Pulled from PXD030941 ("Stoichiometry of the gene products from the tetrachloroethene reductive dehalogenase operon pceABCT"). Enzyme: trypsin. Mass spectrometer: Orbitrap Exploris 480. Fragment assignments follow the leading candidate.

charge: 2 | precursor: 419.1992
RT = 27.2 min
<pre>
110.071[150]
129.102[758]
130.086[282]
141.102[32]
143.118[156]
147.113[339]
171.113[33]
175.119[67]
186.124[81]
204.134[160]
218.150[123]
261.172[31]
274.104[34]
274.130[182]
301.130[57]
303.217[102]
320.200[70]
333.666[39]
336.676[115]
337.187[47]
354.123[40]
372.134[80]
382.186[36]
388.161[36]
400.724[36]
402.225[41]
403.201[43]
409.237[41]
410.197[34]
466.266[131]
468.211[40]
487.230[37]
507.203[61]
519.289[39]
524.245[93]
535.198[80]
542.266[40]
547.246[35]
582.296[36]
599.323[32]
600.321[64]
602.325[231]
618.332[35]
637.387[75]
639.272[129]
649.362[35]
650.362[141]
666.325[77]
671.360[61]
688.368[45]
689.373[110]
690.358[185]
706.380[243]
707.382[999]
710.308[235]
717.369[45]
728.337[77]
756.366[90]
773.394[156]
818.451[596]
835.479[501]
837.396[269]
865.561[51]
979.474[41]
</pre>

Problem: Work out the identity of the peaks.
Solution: 129.102 y1-H2O; 147.113 y1; 130.086 y1-NH3; 837.396 p; 690.358 y6; 204.134 y2; 110.071 imm. H; 466.266 y4; 336.676 y6-H2O(2+); 186.124 y2-H2O; 372.134 b3; 535.198 b4; 507.203 a4; 354.123 b3-H2O; 410.197 p-H2O(2+)

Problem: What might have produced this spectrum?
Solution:
1. M(ox)SHYVGK 0.99

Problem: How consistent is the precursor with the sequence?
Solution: -1.5 ppm, based on a calculated m/z of 419.1998.

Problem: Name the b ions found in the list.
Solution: b3 and b4.